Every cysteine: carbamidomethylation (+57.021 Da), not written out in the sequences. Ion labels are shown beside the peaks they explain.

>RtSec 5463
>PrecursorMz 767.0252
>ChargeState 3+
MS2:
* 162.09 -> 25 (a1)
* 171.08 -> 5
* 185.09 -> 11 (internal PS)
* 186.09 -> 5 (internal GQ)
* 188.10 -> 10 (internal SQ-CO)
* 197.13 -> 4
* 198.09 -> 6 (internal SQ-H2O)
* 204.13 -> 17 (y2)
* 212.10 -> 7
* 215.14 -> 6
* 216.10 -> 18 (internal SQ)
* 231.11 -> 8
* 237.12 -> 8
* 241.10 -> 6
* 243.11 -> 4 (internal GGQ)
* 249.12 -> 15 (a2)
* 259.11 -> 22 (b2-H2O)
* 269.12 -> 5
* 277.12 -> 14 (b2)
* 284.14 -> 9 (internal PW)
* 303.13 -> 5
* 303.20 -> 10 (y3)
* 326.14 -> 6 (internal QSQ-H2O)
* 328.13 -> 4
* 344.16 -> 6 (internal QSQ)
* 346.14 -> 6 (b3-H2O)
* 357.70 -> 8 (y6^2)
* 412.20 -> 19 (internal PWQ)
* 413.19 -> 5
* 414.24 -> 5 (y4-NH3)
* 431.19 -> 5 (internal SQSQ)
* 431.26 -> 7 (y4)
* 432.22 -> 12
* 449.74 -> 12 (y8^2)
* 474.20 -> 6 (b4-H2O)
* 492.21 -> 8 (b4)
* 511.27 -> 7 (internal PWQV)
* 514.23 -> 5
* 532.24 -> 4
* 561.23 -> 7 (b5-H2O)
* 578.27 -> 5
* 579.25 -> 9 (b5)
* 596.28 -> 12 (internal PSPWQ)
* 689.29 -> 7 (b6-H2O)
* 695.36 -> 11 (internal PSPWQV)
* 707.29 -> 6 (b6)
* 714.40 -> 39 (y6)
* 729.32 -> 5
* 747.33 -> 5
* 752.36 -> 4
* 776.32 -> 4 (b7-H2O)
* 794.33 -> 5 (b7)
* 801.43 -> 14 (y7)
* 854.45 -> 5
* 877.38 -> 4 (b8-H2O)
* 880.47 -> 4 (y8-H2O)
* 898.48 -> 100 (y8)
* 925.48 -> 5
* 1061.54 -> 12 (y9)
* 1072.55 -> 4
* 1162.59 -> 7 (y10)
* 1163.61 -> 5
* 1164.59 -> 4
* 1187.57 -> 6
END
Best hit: (ac)-FSSQSQSTGGQTYPSPWQVGK - 85%
Modifications: acetylation on the N-terminus | Elemental formula: C101H147N27O35 | Calculated monoisotopic mass: 2298.0553 Da | Intensity explained: 79% | Backbone bonds with an ion: 13 of 20 | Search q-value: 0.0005 | Residues the ladder does not order: F1-S2, S3-Q4, T8-Q11, P16-W17, G20-K21

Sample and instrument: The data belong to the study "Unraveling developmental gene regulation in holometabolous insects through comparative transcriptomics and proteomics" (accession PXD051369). Species sampled: Bombyx mori. Experimental condition: material: whole animal; time: egg, freshly laid (white); stage: egg. Enzyme used for proteolysis: trypsin. The fragmentation method was HCD, and the measurements were made on Orbitrap Exploris 480.